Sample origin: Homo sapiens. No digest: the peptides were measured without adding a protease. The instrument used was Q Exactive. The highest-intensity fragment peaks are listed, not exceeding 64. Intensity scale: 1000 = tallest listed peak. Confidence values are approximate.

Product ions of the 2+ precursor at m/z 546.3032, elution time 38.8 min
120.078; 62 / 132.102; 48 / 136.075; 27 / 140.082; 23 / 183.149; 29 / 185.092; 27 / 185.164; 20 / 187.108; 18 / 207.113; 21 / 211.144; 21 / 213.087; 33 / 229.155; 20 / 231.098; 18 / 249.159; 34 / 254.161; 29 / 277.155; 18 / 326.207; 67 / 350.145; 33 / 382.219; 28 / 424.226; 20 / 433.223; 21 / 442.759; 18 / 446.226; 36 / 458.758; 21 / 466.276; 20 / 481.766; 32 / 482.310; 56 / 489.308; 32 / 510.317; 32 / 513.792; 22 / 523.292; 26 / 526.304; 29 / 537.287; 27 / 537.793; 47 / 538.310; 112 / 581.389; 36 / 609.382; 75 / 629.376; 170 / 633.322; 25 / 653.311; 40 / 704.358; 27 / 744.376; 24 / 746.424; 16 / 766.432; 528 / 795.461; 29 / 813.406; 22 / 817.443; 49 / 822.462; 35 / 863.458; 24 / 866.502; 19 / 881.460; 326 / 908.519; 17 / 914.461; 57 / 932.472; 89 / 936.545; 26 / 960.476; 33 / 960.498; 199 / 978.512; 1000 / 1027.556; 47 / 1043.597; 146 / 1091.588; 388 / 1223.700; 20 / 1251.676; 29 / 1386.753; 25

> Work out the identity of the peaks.
132.102 → y1
183.149 → a2
185.092 → PD-CO internal
211.144 → b2
213.087 → PD internal
229.155 → y2
254.161 → RP internal
326.207 → y3
350.145 → PDH internal
482.310 → y4
537.793 → precursor-NH3 2+
629.376 → y5
653.311 → PDHFR internal
766.432 → y6
863.458 → b7
881.460 → y7
960.498 → b8
978.512 → y8

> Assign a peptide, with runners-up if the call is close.
IPDHFRPPL (confidence 0.99)